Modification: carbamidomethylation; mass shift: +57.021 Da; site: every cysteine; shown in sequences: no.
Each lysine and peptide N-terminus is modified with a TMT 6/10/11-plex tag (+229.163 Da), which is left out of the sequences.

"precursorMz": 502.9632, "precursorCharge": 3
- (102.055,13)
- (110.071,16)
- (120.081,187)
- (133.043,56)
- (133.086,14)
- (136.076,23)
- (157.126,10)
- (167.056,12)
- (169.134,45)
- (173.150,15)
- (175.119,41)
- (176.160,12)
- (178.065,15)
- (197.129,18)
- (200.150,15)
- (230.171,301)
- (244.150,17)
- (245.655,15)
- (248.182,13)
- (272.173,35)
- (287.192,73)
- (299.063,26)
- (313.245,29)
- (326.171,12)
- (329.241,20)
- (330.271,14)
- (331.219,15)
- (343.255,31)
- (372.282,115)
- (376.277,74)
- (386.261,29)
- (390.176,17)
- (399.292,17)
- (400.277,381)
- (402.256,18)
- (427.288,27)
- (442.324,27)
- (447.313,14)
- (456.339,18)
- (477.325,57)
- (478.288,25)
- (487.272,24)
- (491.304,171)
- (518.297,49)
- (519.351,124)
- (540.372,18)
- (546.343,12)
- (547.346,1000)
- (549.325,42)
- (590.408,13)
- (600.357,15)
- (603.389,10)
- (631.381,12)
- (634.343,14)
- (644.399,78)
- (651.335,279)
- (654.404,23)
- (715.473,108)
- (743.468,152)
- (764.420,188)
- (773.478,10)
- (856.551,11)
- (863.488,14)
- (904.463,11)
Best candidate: GIFPVLCKD
Assignment confidence: high, 99%
Theoretical neutral mass: 1505.8682 Da
Explained intensity: 79%
Protein match: Pyruvate kinase PKM (PKM, P14618)
Species: Homo sapiens
Precursor neutral mass: 1505.868 Da
Cleavage: one end was not made by the enzyme
Order not shown by the fragments: K8-D9
Annotated peaks: 120.08: F immonium | 133.04: C(cam) immonium | 169.13: internal PV-CO | 197.13: internal PV | 230.17: whole tag | 287.19: b_1 | 326.17: y_3 2+ | 372.28: a_2 | 400.28: b_2 | 491.30: y_2 | 518.30: internal CK | 519.35: a_3 | 547.35: b_3 | 631.38: internal LCK | 644.40: b_4 | 651.34: y_3 | 715.47: a_5 | 743.47: b_5 | 764.42: y_4 | 856.55: b_6 | 863.49: y_5

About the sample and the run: Derived from Homo sapiens. Recorded for this sample: strain: iPSC line with NKX2-1 GFP and SFTPC tdTomato reporters; material: iPSC-derived alveolar epithelial type 2 cells; genotype: doxycycline-inducible KRAS G12D in AAVS1; extract: whole proteome; tmt mix: doxycycline vs vehicle. Protease used: trypsin. Data acquired on Q Exactive HF-X. The software merged each recognised isotope cluster into one peak at charge 1.